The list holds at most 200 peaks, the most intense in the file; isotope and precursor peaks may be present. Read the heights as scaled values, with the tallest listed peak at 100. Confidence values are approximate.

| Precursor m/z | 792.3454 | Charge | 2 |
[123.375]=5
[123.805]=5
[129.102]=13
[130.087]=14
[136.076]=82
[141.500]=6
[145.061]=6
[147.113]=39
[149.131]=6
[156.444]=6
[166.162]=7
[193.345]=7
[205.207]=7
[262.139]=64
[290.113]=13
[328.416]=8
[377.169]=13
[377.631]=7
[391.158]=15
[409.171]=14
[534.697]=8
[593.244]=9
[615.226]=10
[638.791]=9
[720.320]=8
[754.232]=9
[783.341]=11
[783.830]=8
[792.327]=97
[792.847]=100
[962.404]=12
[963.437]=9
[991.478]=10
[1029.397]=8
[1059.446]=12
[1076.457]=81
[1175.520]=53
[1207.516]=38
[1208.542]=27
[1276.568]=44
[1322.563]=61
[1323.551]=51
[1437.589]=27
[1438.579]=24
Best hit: GSYTVNSLFTDDDK plus a sodium ion in place of a proton (+21.982 Da), site not determined [90%]
Taxon: Trichoplusia ni
Observed mass: 1582.676 Da
Fragment assignments: 129.102 (y1-H2O) | 130.087 (y1-NH3) | 136.076 (Imm-Y) | 145.061 (b2) | 147.113 (y1) | 262.139 (y2) | 290.113 (b3-H2O) | 377.169 (y3) | 391.158 (b4-H2O) | 409.171 (b4) | 615.226 (y5) | 638.791 (y11 2+) | 720.320 (y12 2+) | 783.341 (precursor-H2O 2+) | 783.830 (precursor-NH3 2+) | 962.404 (y8) | 1059.446 (y9-NH3) | 1076.457 (y9) | 1175.520 (y10) | 1207.516 (b11) | 1276.568 (y11) | 1322.563 (b12) | 1437.589 (b13)

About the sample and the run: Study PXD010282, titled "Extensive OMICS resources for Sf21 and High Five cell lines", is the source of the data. The study's record names Spodoptera frugiperda and Trichoplusia ni. The sample: strain: High Five; material: cells; extract: tryptic peptides, high pH reversed-phase prefractionated; method: MaxQuant Andromeda peak list, HCD FTMS. Peptides were generated by digestion with trypsin. Fragments with a clear isotope pattern were recalculated as singly charged ions.